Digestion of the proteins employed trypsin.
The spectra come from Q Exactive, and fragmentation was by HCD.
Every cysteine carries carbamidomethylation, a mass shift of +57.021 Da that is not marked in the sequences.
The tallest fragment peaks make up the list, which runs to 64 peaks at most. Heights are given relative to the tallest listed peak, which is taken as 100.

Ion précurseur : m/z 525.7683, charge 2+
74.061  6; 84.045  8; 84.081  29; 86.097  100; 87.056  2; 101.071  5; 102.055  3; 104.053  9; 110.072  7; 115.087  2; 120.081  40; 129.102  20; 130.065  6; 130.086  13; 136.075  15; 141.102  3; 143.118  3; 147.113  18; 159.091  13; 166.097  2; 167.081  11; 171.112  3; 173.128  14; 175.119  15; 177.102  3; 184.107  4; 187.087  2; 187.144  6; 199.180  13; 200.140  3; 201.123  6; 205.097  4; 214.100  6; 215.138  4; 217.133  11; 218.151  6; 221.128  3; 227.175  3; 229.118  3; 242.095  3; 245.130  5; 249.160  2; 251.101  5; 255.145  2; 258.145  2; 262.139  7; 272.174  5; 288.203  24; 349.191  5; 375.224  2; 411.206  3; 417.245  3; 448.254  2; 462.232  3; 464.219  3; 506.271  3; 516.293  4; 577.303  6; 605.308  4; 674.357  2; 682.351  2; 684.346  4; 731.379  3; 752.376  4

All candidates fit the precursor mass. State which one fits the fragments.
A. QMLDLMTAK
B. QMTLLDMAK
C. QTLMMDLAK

Option: B; peptide: QMTLLDMAK. Series b and y, matched ions: 2 for A, 5 for B and 3 for C.

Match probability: 99%
Peak labels:
74.061,imm(T)
84.045,imm(Q-NH3)
84.081,imm(K-NH3)
86.097,imm(L/I)
101.071,a1
104.053,imm(M)
129.102,y1-H2O
130.086,y1-NH3
147.113,y1
200.140,y2-H2O
201.123,y2-NH3
218.151,y2
242.095,b2-H2O
349.191,y3
464.219,y4
577.303,y5
684.346,b6-H2O